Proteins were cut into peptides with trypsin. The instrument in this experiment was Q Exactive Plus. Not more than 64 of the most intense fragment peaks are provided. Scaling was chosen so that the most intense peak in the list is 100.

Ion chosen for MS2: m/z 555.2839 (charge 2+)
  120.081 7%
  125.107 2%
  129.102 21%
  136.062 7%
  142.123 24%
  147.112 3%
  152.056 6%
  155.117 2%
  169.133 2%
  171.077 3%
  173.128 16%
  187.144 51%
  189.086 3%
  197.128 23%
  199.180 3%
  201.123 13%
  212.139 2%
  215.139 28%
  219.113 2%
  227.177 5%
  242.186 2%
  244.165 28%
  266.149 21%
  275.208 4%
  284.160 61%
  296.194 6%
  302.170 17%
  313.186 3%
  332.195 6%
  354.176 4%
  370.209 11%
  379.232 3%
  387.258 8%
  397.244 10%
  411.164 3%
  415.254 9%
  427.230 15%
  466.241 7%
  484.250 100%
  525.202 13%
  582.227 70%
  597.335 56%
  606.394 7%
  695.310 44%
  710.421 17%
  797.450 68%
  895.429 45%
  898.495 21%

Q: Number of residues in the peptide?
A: It contains 11 residues.

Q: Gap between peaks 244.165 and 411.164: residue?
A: The match is serine (S) with phosphorylation: gap 166.999, residue mass 166.998.

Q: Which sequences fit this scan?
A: ITSLLGGGS(ph)PK
Est. probability: 99%

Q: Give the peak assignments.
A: y6-H3PO4 at 484.250, y6 at 582.227, y9-H3PO4 at 797.450, b3-H2O at 284.160, y7-H3PO4 at 597.335, a2 at 187.144, y9 at 895.429, y7 at 695.310, b2 at 215.139, y2 at 244.165, b2-H2O at 197.128, y1-H2O at 129.102, y10-H3PO4 at 898.495, y8-H3PO4 at 710.421, b3 at 302.170, SL-CO internal at 173.128, y5-H3PO4 at 427.230, y5 at 525.202, SL internal at 201.123, y4-H3PO4 at 370.209, b4-H2O at 397.244, b4 at 415.254, a4 at 387.258, LL internal at 227.177, y3 at 411.164, LL-CO internal at 199.180, y3-H3PO4 at 313.186, TS internal at 189.086, y1 at 147.112, TS-H2O internal at 171.077

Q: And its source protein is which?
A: Nipped-B-like protein (NIPBL, Q6KC79), residues 2650 to 2660.

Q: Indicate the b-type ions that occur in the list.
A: b2, b3 and b4.

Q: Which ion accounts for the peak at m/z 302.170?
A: The identity of the m/z 302.170 peak is b3: the first 3 residues (ITS), charge 1+.

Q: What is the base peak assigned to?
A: The ion observed at m/z 484.250 is y6-H3PO4. It represents the last 6 residues (GGGSPK), charge 1+ after loss of phosphoric acid.